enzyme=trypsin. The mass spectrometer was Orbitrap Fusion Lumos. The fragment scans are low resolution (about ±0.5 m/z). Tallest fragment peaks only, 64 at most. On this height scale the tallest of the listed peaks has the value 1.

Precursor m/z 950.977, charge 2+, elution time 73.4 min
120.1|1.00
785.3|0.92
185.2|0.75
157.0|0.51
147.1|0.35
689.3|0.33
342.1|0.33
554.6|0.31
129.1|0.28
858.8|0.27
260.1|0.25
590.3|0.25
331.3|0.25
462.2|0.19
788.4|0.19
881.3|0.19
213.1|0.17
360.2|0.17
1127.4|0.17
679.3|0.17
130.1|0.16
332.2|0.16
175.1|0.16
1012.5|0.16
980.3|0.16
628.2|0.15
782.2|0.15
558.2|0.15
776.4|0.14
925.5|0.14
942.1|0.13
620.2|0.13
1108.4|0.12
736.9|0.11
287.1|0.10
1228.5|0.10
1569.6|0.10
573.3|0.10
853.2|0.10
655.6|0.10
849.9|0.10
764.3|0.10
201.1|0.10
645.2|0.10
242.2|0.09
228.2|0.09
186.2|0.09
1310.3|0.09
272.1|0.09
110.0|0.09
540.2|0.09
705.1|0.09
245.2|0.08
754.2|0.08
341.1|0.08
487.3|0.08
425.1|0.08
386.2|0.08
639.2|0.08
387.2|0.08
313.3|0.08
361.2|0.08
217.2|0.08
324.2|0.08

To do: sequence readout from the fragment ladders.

The neutral mass calculated from the precursor m/z 950.977 and charge 2+ is 1899.939 Da.

y ions, from the C-terminus, starting at water plus a proton (19.018):
y1 147.1: +128.1 = K/Q
y2 260.1: +113.0 = L/I
y3 331.3: +71.2 = A
y4 462.2: +130.9 = M
y5 590.3: +128.1 = K/Q
y6 689.3: +99.0 = V
y7 788.4: +99.1 = V
y8 925.5: +137.1 = H
y9 1012.5: +87.0 = S
y10 1127.4: +114.9 = D
y11 1228.5: +101.1 = T
Beyond the last y ion, up to the whole peptide (MH+): 672.4 = a gap that this step does not resolve

b series | from N-terminus | start H+ (1.007):
b2 185.2: +184.2 = possibly A + L/I, or P + S (order not shown)
b3 332.2: +147.0 = F

The complement of y 1228.5 lies 341.3 from b 332.2: a gap that this step does not resolve

Partial sequence: [gap 184.2]F[gap 341.3]TDSHVV(K/Q)MAL(K/Q). Leu and Ile weigh the same, so both are written L.

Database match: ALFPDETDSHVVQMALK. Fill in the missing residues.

AL accounts for the 184.2 gap (calc. 184.121).
PDE accounts for the 341.3 gap (calc. 341.122).
Total: 1899.940 Da calculated, 1899.939 Da from the precursor.

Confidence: 99%
Explained peaks: y1 at 147.1, y2 at 260.1, y3 at 331.3, y4 at 462.2, y5 at 590.3, y6 at 689.3, y7 at 788.4, y8 at 925.5, y9 at 1012.5, y10 at 1127.4, y11 at 1228.5, y12++ at 679.3, y13++ at 736.9, y14++ at 785.3, b2 at 185.2, b3 at 332.2, y1-H2O at 129.1, y2-H2O at 242.2, y3-H2O at 313.3, y5-NH3 at 573.3, a2 at 157.0, a6 at 645.2, precursor-H2O++ at 942.1, immonium H at 110.0, immonium F at 120.1